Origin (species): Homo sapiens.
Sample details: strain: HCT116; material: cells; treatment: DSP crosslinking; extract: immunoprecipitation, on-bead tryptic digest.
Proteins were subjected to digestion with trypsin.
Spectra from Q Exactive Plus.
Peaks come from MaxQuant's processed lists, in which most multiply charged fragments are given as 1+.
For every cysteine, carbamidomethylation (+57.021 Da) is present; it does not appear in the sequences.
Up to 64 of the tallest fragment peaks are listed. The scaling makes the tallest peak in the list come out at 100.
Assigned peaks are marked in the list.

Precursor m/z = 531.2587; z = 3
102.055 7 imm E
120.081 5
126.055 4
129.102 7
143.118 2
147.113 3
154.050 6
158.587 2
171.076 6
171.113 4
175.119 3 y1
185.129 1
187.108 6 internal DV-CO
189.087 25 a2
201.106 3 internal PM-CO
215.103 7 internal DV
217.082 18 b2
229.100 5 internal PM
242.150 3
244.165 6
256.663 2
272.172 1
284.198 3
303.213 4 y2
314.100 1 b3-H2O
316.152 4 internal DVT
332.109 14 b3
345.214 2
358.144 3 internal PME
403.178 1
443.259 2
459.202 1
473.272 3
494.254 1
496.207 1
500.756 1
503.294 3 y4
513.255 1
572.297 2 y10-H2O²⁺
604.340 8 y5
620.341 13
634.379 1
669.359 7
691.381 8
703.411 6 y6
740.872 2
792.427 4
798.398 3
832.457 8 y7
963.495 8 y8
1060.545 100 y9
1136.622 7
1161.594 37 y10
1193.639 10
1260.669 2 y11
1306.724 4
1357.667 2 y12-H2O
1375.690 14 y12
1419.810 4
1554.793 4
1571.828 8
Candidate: SEDVTPMEVTAEKR
Est. probability: 99%
Theoretical neutral mass: 1590.7559 Da; Intensity explained: 67%; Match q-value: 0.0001; Source protein: Nuclear factor of activated T-cells 5 (NFAT5, O94916); Organism: Homo sapiens; Measured neutral mass: 1590.754 Da; Order not fixed by the main ion series: S1-E2, A11-E12